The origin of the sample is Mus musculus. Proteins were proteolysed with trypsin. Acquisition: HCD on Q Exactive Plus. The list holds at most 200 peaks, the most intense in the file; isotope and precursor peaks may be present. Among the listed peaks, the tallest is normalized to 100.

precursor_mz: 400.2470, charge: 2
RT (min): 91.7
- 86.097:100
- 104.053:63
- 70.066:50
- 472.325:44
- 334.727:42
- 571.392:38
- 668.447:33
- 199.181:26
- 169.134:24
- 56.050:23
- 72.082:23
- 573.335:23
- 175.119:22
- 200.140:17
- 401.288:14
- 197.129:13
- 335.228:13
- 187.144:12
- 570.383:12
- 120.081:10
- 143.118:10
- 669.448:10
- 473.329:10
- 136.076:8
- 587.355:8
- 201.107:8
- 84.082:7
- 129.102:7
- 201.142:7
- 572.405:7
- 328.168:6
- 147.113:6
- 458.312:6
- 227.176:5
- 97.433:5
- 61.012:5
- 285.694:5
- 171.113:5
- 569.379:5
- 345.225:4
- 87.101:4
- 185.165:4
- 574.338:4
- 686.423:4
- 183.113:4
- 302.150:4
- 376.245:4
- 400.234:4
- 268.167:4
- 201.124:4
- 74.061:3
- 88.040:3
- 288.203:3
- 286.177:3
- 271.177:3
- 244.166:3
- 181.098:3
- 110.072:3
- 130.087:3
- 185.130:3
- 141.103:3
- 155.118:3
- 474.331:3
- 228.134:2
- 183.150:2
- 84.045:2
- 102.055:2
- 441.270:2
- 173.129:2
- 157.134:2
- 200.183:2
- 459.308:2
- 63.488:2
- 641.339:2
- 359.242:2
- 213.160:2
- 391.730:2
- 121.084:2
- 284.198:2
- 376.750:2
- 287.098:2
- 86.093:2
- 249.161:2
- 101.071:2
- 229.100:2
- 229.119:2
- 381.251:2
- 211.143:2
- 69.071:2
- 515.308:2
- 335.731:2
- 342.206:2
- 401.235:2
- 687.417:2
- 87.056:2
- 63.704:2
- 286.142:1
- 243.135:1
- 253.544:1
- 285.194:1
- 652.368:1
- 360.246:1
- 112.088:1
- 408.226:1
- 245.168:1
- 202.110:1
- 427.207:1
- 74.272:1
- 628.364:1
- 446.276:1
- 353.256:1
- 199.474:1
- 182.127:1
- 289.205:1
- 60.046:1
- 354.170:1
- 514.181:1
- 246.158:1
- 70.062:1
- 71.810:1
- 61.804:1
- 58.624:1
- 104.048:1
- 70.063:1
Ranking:
1. MPVALLR (0.95)
Modified residues: none
Elemental formula: C36H66N10O8S
Share of listed intensity explained: 64%
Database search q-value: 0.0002
Source protein: Anaphase-promoting complex subunit 2 (Anapc2, Q8BZQ7)
Organism: Mus musculus
Peak assignments:
70.066,imm. P
72.082,imm. V
86.097,imm. L/I
87.101,imm. L/I iso1
104.053,imm. M
112.088,imm. R-NH3
143.118,int VA-CO
157.134,int AL-CO
169.134,int PV-CO
171.113,int VA
175.119,y1
185.130,int AL
197.129,int PV
199.181,int LL-CO
200.183,int LL-CO iso1
201.107,a2
202.110,a2 iso1
227.176,int LL
229.100,b2
268.167,int PVA
271.177,y2-NH3
284.198,int VAL
288.203,y2
289.205,y2 iso1
328.168,b3
334.727,y6++
335.228,y6++ iso1
335.731,y6++ iso2
381.251,int PVAL
391.730,precursor-NH3++
472.325,y4
473.329,y4 iso1
474.331,y4 iso2
571.392,y5
668.447,y6
669.448,y6 iso1